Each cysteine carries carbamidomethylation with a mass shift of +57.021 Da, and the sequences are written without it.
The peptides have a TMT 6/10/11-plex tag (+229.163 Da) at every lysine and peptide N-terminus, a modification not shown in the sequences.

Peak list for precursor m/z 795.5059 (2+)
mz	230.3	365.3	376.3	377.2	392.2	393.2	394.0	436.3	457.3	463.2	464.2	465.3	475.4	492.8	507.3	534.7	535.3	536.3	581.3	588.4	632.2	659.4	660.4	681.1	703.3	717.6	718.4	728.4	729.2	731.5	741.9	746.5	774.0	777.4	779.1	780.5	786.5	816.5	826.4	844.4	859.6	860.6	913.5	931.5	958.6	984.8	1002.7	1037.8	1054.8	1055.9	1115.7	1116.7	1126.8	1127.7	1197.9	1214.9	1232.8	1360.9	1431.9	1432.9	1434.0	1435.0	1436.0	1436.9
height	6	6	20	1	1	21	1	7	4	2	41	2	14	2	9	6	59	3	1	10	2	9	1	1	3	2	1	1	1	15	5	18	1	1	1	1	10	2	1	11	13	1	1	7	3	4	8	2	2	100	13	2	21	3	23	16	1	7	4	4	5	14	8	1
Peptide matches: {"YAAPVLSALVK": "99%"}
Calculated monoisotopic mass: 1588.9958 Da; Matched intensity: 81%; Bonds covered: 10 of 10; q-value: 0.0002; From protein: Uncharacterized protein (PAPYR_7483, A0ABQ8UD57); Taxon: Paratrimastix pyriformis; Neutral mass: 1588.997 Da
Interpreted peaks: 376.3 is y1, 475.4 is y2, 588.4 is y3, 659.4 is y4, 746.5 is y5, 859.6 is y6, 958.6 is y7, 1055.9 is y8, 1126.8 is y9, 1197.9 is y10, 393.2 is b1, 464.2 is b2, 535.3 is b3, 731.5 is b5, 844.4 is b6, 931.5 is b7, 1002.7 is b8, 1115.7 is b9, 457.3 is y2-H2O, 913.5 is b7-H2O, 365.3 is a1, 436.3 is a2, 507.3 is a3, 816.5 is a6, 786.5 is precursor-H2O^2+, 377.2 is y1 iso1, 465.3 is b2 iso1, 536.3 is b3 iso1, 660.4 is y4 iso1, 860.6 is y6 iso1, 1116.7 is b9 iso1, 1127.7 is y9 iso1

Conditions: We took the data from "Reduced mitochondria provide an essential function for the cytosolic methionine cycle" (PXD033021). Species: Paratrimastix pyriformis. Recorded for this sample: material: cells; tmt channels: differential centrifugation subcellular fractions (LOPIT). enzyme=trypsin. The fragmentation method was CID, and the measurements were made on Orbitrap Fusion. Fragments were measured at unit resolution, so match them within 0.5 m/z.